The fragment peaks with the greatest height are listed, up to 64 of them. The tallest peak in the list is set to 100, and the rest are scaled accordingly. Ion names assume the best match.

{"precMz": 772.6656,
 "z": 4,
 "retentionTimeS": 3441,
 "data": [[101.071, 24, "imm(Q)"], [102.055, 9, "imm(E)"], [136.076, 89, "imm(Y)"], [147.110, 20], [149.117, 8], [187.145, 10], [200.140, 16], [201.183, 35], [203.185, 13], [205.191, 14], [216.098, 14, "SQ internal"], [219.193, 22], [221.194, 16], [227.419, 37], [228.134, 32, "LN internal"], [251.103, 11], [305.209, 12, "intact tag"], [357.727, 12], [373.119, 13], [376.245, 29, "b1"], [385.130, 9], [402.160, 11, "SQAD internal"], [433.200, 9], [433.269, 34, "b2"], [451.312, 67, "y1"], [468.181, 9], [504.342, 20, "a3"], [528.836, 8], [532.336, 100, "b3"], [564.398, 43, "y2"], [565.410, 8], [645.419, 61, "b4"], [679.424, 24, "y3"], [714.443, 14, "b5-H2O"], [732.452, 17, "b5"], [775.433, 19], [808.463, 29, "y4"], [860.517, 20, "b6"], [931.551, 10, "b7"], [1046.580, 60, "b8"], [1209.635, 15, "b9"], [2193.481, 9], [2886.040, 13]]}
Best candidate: [iTRAQ8plex]-AGVLSQADYLNLVQC[Carbamidomethyl]ETLEDLK[iTRAQ8plex] (very high)
Intensity explained: 70%
Bond coverage: 13 of 21
From protein: V-type proton ATPase subunit (ATP6V0D1, A0A452F0M7)
Residues: 25-46
Precursor neutral mass: 3086.633 Da
Order taken from the database: L10-L18

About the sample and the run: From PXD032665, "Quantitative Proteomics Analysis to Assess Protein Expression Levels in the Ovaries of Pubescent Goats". The sample under study is from Capra hircus. Conditions of this sample: strain: Anhui white goat; material: ovary; itraq mix: prepubertal and pubertal ovaries. The enzyme used for digestion was trypsin. Data acquired on Q Exactive HF.